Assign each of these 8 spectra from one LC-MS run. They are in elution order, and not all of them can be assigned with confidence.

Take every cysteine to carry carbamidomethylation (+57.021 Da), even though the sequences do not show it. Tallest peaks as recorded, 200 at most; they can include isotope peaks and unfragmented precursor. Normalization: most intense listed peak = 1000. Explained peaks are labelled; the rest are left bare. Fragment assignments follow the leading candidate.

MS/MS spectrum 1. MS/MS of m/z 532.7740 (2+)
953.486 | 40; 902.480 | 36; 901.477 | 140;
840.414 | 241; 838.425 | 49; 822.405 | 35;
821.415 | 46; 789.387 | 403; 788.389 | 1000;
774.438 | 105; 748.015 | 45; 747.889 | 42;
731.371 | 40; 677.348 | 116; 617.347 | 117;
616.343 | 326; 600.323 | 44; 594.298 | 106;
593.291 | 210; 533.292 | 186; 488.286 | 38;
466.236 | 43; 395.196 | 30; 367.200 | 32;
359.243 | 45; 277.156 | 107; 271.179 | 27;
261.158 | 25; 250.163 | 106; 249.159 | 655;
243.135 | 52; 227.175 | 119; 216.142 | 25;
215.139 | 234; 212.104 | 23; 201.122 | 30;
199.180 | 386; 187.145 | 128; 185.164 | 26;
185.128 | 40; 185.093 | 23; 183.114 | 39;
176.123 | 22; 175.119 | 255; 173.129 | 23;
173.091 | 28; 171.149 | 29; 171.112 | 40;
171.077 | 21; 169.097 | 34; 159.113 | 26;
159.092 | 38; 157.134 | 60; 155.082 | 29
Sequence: no confident match

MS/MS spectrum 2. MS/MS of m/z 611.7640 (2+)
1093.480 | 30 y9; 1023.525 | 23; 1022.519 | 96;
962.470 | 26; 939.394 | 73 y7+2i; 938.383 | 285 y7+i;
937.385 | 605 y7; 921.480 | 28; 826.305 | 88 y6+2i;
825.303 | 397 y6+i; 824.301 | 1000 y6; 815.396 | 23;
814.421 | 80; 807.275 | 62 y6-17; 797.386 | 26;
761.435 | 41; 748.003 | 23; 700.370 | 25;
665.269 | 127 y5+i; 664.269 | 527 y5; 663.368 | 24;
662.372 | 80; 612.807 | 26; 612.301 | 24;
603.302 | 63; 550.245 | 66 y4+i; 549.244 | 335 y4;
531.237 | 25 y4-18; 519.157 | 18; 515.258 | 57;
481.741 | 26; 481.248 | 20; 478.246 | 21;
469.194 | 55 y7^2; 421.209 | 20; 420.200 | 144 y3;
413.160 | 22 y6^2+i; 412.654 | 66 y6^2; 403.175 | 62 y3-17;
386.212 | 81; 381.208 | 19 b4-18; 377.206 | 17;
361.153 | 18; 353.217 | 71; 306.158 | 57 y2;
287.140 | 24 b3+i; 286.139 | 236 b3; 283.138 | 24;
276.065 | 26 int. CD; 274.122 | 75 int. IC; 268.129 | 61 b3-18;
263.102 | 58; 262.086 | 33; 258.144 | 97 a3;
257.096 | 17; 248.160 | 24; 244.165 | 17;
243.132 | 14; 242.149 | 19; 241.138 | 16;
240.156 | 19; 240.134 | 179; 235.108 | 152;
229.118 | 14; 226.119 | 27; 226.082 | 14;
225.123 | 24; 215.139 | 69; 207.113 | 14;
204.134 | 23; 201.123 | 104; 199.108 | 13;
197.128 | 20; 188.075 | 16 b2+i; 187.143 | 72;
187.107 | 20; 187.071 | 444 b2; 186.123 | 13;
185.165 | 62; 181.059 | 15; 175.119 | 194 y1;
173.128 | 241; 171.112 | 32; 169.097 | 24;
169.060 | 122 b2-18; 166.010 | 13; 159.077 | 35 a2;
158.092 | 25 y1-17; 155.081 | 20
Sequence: EGVICDENMR 0.75

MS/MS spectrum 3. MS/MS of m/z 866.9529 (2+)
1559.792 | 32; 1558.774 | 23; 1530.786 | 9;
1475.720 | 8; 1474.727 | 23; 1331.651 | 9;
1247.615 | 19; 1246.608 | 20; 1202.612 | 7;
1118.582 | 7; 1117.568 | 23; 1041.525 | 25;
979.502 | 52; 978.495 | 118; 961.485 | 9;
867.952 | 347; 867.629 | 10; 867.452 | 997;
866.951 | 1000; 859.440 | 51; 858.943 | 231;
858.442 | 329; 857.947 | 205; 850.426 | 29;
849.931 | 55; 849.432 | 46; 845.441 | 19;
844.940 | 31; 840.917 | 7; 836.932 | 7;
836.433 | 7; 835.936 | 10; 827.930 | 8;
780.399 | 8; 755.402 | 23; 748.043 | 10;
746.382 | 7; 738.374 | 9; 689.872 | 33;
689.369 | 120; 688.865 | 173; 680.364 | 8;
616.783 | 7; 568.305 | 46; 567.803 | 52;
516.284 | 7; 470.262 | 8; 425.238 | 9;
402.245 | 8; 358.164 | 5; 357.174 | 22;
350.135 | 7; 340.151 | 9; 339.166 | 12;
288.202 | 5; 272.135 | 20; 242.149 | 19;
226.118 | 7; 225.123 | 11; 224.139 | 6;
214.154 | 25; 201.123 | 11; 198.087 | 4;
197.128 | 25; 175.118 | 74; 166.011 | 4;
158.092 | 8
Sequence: no peptide assigned

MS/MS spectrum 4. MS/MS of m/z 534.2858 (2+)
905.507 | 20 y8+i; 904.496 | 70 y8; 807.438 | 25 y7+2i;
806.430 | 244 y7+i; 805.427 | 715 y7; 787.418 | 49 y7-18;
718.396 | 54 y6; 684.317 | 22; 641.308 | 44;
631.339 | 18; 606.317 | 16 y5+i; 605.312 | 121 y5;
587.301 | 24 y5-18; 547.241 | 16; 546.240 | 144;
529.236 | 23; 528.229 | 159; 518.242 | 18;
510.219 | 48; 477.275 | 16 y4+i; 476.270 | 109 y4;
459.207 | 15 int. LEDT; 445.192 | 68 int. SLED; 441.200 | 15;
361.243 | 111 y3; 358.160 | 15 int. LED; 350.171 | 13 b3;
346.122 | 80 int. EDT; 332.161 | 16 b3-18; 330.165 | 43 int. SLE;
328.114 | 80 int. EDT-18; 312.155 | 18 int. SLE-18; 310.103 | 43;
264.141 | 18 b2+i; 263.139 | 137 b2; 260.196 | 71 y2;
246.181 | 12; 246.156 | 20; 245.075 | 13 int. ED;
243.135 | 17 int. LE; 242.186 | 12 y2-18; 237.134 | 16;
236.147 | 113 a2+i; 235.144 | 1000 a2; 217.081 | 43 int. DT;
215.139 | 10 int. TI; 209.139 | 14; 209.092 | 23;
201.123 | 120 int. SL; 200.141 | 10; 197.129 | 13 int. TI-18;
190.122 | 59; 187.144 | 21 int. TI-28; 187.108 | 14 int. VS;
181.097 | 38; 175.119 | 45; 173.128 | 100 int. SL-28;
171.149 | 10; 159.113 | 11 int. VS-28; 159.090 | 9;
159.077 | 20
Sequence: YVSLEDTIK 0.75

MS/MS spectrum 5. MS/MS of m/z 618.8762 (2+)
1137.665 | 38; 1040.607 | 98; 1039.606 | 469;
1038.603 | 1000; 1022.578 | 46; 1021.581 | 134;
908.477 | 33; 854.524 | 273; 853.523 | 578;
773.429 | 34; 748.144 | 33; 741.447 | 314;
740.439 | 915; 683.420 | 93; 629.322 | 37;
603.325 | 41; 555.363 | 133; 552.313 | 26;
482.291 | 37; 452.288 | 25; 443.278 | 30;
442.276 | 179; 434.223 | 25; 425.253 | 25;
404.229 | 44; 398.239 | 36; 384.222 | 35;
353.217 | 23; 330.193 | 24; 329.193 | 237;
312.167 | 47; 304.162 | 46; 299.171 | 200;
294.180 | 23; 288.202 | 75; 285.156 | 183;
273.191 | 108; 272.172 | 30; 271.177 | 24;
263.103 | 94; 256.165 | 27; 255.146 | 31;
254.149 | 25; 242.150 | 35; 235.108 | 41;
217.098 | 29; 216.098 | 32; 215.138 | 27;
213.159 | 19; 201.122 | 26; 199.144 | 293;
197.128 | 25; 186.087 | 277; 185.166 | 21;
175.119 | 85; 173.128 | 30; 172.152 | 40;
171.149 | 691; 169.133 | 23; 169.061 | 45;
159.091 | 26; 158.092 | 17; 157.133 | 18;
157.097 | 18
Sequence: unassigned

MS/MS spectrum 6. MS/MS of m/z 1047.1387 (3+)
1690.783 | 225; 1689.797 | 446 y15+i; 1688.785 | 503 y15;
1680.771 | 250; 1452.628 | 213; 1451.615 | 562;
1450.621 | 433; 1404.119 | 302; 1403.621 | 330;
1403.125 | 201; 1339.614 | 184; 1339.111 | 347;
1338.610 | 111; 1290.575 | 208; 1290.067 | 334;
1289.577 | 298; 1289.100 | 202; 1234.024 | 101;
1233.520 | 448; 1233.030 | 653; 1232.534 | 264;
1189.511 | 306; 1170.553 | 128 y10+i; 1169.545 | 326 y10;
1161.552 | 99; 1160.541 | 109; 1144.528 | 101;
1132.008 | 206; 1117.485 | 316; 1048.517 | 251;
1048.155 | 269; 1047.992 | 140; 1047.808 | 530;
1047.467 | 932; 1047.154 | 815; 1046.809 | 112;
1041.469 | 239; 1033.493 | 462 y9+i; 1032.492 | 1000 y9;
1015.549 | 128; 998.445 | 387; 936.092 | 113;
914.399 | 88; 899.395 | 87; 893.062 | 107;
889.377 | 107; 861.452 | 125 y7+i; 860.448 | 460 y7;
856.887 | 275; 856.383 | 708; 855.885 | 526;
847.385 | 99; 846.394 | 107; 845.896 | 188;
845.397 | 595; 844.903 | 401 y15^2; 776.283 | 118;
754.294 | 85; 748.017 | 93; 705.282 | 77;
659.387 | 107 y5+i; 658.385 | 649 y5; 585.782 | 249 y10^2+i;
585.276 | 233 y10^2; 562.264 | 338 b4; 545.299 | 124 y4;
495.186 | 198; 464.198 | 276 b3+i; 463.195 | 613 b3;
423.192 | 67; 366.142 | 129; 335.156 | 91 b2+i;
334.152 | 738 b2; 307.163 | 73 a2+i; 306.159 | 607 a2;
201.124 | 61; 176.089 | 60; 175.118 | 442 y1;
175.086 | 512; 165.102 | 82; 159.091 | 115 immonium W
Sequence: FWEVM(ox)SDEHGVDPTGTYHGDSDLQLER with an M+3 precursor 0.80; else FWEVMSDEH(ox)GVDPTGTYHGDSDLQLER with an M+3 precursor 0.10
The fragments leave the site open.

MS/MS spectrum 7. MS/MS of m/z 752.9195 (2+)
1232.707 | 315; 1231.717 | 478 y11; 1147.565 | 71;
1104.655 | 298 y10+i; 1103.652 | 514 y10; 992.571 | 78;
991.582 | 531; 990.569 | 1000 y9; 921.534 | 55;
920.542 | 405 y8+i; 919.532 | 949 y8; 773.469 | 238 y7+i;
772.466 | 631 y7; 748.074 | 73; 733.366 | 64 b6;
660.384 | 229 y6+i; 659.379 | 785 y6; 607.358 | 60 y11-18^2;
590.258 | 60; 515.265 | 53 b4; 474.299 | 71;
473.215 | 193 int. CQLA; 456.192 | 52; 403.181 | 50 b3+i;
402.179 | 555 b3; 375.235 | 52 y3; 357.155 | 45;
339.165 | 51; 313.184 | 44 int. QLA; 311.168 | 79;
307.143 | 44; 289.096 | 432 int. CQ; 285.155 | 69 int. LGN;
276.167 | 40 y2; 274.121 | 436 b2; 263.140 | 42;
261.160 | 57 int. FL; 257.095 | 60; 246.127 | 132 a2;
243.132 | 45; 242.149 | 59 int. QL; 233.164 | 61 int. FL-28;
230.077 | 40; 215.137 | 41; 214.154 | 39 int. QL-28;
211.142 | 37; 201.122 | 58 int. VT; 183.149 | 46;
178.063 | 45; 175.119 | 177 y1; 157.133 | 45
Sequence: ICQLAFLGNIVTR 0.75

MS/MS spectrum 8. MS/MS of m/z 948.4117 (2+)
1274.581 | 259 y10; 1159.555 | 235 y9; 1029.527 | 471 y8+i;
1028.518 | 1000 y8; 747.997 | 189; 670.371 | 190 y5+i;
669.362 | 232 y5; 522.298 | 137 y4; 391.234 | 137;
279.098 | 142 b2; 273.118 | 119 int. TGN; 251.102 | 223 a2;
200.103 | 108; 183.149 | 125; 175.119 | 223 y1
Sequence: DYTGNADMPFDFFLSR 0.90
Mods: none | Molecular formula: C86H118N20O27S | Monoisotopic mass: 1894.8196 Da | Bond coverage: 7 of 15 | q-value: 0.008 | Order not shown by the fragments: D1-Y2, T3-A6, P9-D11, F13-S15

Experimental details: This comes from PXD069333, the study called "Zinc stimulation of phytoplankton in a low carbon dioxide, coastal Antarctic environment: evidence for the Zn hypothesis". Recorded for this sample: organism: marine phytoplankton community (marine metagenome); material: seawater particulate biomass on GFF filter; setting: coastal Antarctic surface ocean, shipboard incubation; treatment: unamended control. Cleaved with trypsin. The instrument used was Orbitrap Fusion.